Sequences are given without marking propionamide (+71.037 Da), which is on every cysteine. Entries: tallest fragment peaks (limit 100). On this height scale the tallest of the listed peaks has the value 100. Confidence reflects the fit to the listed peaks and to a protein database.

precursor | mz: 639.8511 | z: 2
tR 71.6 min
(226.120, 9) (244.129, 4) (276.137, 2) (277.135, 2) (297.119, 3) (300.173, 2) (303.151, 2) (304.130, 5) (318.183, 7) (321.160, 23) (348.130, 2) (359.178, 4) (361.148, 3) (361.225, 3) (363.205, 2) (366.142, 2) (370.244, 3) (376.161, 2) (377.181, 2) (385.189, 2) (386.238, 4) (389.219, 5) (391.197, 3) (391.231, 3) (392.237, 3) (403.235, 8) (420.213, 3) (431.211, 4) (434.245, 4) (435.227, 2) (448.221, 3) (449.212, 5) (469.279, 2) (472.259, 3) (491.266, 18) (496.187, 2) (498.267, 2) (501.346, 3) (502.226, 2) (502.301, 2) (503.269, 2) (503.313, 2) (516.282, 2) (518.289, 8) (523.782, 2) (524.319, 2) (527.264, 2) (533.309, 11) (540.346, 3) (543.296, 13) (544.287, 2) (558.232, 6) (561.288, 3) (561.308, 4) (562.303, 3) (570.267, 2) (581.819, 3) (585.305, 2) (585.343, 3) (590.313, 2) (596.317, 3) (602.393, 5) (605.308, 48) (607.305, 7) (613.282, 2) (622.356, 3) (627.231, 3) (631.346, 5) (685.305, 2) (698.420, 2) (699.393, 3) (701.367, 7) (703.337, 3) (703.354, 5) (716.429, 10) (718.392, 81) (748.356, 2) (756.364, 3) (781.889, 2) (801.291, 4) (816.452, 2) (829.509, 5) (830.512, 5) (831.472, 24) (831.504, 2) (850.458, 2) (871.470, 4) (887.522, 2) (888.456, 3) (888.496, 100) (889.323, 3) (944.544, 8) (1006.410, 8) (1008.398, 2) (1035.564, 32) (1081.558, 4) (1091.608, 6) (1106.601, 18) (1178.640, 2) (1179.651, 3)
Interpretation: ATAFGILNGLCK (confidence 99%)
Modified residues: only the fixed ones
Calculated monoisotopic mass: 1277.6802 Da
Taxon: Homo sapiens
Measured neutral mass: 1277.688 Da
Stretches of unproven order: A1-T2, C11-K12
Annotated peaks: b3-H2O = 226.120; b3 = 244.129; y2-H2O = 303.151; y2-NH3 = 304.130; int. FGI = 318.183; y2 = 321.160; a4 = 363.205; int. TAFG = 377.181; int. AFGI = 389.219; b4 = 391.197; y3 = 434.245; b5 = 448.221; y4 = 491.266; y9²⁺ = 518.289; a6 = 533.309; b6-H2O = 543.296; b6 = 561.308; y5 = 605.308; precursor-NH3²⁺ = 631.346; y6-NH3 = 701.367; y6 = 718.392; y7 = 831.472; y8-NH3 = 871.470; y8 = 888.496; y9 = 1035.564; y10 = 1106.601

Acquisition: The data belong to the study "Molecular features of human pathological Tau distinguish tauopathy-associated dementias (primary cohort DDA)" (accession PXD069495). Sample source (organism): Homo sapiens. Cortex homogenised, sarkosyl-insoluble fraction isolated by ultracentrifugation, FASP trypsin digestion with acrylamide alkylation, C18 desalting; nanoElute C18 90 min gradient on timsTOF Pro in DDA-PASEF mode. Conditions of this sample: material: cerebral cortex; clinical group: chronic traumatic encephalopathy; extract: sarkosyl-insoluble fraction. Protease: trypsin. For these measurements the instrument was timsTOF Pro.